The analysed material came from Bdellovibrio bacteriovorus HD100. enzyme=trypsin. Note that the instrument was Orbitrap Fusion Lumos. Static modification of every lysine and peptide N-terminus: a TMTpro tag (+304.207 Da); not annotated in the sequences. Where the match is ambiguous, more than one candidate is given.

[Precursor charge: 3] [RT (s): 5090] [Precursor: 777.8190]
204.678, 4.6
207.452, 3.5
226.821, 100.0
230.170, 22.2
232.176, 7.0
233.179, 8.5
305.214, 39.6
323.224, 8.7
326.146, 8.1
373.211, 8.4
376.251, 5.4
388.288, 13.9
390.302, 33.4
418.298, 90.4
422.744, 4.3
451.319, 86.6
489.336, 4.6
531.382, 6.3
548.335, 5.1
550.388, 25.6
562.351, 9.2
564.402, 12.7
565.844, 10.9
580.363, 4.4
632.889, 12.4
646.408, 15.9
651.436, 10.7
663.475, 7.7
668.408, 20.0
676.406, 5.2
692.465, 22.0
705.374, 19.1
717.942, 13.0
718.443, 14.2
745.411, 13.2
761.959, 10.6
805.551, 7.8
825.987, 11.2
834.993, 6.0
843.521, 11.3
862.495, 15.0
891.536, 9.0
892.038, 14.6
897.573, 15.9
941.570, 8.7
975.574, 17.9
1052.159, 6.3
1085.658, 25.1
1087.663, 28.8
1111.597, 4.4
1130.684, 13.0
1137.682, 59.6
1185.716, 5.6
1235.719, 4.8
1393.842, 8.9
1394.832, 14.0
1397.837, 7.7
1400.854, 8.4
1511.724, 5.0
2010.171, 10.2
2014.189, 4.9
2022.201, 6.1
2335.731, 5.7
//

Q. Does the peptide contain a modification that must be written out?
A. No.

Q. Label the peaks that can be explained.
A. y(1) +K at 451.319 | y(2) +V at 550.388 | y(3) +L at 663.475 | y(5) +SF at 897.573 | y(10)²⁺ at 843.521 | b(1) +I at 418.298 | b(2) +I at 531.382 | b(3) +D at 646.408 | b(6)²⁺ +GKE at 632.889 | b(7)²⁺ +A at 668.408 | b(8)²⁺ +V at 717.942 | b(10)²⁺ +SF at 834.993 | b(11)²⁺ +L at 891.536 | y(11)-H2O²⁺ at 892.038 | b(10)-H2O²⁺ at 825.987 | a(1) at 390.302 | IDGK internal at 718.443 | whole tag at 305.214

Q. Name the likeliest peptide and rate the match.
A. IIDGKEAVSFLVK
Estimated confidence: confident

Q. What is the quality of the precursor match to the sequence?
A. Theoretical m/z 777.8204; mass error -1.9 ppm.